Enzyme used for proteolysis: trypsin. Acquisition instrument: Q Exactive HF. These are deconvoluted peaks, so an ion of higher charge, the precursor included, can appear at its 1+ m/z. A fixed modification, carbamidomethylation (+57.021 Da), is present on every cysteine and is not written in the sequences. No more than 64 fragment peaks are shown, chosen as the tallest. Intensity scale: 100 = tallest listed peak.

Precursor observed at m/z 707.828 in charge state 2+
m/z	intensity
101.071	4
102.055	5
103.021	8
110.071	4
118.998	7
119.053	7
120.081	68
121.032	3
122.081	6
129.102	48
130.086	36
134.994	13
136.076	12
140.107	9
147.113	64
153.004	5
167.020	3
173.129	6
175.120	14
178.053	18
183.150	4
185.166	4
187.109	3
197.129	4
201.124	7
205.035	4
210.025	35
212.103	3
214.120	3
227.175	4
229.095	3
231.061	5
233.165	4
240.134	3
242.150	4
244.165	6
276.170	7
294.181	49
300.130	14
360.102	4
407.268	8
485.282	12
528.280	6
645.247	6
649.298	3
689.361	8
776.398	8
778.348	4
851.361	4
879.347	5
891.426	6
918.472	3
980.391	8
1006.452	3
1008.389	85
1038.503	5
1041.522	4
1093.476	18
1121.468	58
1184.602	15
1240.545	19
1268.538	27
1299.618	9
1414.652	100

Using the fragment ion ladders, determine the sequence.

The precursor ion (m/z 707.828, charge 2+) has a neutral mass of 1413.641 Da.

For the y series, read from the C-terminus and start from water plus a proton (19.018):
y1 147.113: +128.095 = K
y2 294.181: +147.068 = F
y3 407.268: +113.087 = L/I
y? 1184.602: +777.334 = a gap that this step does not resolve
y? 1299.618: +115.016 = D
Taking the last y ion from MH+ leaves 115.03 = D

Reading from the N-terminal end, the b series starts at a proton (1.007):
b2 231.061: +230.054 = perhaps D + D
b3 360.102: +129.041 = E
b5 645.247: +285.145 = tentatively E + R, or V + W, order unknown
b7 879.347: +234.100 = tentatively A + Y, or F + S, or H + P, order unknown
b8 1008.389: +129.042 = E
b9 1121.468: +113.079 = L/I
b10 1268.538: +147.070 = F
The whole peptide (MH+ - H2O) lies 128.10 above the last b ion, matching K

Result: DDE<gap 285.145><gap 234.100>ELFK, incomplete where a mass is shown. Leu and Ile weigh the same, so both are written L.

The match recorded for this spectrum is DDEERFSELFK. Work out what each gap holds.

The gap of 285.145 is ER, calculated 285.144.
The gap of 234.100 is FS, calculated 234.100.
Calculated mass 1413.641 Da; observed 1413.641 Da.

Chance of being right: 0.99
Labelled peaks: 147.113 is y_1, 294.181 is y_2, 407.268 is y_3, 528.280 is y_8^2, 1184.602 is y_9, 1299.618 is y_10, 231.061 is b_2, 360.102 is b_3, 645.247 is b_5, 879.347 is b_7, 1008.389 is b_8, 1121.468 is b_9, 1268.538 is b_10, 129.102 is y_1-H2O, 130.086 is y_1-NH3, 276.170 is y_2-H2O, 980.391 is a_8, 1093.476 is a_9, 1240.545 is a_10, 1414.652 is p, 102.055 is imm. E, 120.081 is imm. F